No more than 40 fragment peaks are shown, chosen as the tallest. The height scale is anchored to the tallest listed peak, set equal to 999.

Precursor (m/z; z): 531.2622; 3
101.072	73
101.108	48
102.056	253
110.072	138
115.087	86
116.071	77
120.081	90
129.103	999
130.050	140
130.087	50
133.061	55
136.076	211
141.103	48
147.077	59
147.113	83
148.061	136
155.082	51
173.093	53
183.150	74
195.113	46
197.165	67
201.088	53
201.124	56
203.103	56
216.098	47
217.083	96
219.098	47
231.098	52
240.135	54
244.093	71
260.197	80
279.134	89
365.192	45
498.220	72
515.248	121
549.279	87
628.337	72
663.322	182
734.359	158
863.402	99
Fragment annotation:
279.134  y2
549.279  y4
663.322  y5
734.359  y6
863.402  y7
515.248  b4
628.337  b5
365.192  b6(2+)
240.135  b2-18
498.220  b4-17
101.108  a1
101.072  immonium Q
102.056  immonium E
136.076  immonium Y
Assignment: KEEQITEANNRPY (0.99)
Precursor mass error: +0.6 ppm
Intensity explained: 36%
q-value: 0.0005
Peptide ends: one end was not made by the enzyme
Order taken from the database: K1-Q4, N10-R11, P12-Y13

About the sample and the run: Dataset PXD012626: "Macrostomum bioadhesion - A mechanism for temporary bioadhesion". In terms of species, the sample is from Macrostomum lignano. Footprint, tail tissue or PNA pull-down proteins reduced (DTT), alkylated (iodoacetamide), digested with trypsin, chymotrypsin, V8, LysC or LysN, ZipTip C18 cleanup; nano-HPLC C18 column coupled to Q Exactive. Proteins were subjected to digestion with Lys-N. The instrument in this experiment was Q Exactive; ions were fragmented by HCD.